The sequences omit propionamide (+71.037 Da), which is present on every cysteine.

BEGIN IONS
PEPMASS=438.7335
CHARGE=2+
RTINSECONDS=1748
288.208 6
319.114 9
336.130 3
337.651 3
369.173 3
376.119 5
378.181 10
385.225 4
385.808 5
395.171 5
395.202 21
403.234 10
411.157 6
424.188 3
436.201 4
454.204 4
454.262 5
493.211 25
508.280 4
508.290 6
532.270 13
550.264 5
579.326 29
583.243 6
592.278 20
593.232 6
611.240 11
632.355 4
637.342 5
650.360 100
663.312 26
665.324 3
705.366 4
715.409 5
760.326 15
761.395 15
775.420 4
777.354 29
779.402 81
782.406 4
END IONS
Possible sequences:
#1 PEAALYGR (prob. 99%)
Mods: none | Elemental formula: C39H61N11O12 | Calculated mass: 875.4501 Da | Bond coverage: 5 of 7 | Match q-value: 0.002 | Peptide ends: one end was not made by the enzyme
Fragment matches:
369.173	b4+
378.181	y3-NH3+
395.202	y3+
508.290	y4+
579.326	y5+
650.360	y6+
761.395	y7-H2O+
779.402	y7+

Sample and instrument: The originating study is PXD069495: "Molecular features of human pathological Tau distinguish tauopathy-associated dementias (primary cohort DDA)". The biological source of the sample is Homo sapiens. Protease for the digest: trypsin. MS used: timsTOF Pro.